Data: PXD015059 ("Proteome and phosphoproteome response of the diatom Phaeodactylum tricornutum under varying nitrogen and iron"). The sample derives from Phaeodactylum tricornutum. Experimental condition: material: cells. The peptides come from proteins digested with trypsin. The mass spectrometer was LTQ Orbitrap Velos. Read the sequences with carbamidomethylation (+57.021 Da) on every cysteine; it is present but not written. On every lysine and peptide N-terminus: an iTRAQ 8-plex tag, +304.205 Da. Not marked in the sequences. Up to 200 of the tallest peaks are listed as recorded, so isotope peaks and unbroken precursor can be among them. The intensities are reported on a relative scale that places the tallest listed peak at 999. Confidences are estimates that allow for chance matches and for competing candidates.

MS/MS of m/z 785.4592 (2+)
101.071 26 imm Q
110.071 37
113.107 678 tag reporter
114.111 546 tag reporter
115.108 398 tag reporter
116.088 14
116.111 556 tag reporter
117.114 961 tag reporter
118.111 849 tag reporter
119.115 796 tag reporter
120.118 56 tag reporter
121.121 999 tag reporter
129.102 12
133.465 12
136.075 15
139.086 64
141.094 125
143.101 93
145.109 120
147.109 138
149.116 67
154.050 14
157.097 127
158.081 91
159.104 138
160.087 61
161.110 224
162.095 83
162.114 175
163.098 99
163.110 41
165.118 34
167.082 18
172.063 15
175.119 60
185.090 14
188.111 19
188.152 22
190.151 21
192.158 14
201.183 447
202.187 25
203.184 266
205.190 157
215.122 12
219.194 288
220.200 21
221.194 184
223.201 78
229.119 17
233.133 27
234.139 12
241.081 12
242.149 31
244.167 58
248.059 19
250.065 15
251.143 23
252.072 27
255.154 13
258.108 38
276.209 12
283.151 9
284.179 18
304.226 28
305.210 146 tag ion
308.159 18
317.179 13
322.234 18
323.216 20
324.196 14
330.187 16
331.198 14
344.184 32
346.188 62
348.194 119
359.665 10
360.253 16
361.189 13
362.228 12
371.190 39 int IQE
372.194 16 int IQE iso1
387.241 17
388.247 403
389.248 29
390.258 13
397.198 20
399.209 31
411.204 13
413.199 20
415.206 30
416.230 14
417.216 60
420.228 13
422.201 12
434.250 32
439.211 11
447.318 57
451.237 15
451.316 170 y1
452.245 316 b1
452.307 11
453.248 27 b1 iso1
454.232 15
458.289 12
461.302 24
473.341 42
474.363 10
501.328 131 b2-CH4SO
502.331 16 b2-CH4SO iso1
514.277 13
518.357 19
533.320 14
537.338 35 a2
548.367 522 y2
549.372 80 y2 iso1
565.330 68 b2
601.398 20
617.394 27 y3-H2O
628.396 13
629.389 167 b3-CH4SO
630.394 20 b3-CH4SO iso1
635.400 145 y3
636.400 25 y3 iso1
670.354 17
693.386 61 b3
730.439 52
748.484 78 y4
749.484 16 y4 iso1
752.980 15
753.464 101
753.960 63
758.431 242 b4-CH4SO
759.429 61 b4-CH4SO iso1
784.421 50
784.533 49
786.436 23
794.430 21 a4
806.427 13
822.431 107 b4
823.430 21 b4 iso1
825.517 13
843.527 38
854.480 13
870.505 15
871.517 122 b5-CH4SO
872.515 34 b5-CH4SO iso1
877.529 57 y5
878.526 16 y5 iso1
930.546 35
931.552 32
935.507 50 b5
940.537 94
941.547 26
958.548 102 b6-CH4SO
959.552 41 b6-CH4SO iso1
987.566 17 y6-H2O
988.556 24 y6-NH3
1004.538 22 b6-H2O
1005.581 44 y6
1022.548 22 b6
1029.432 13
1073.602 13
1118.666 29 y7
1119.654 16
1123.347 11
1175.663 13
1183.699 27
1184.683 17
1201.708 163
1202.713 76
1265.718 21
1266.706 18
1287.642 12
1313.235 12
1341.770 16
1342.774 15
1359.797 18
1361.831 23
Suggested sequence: M(+15.99)IQELSPK (near certain)
PTMs: oxidation on M1; Bond coverage: 7 of 7; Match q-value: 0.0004; Source protein: Aspartokinase (PHATRDRAFT_47956, B7G5H9); Position in protein: 177-184; Taxon: Phaeodactylum tricornutum; Precursor neutral mass: 1568.904 Da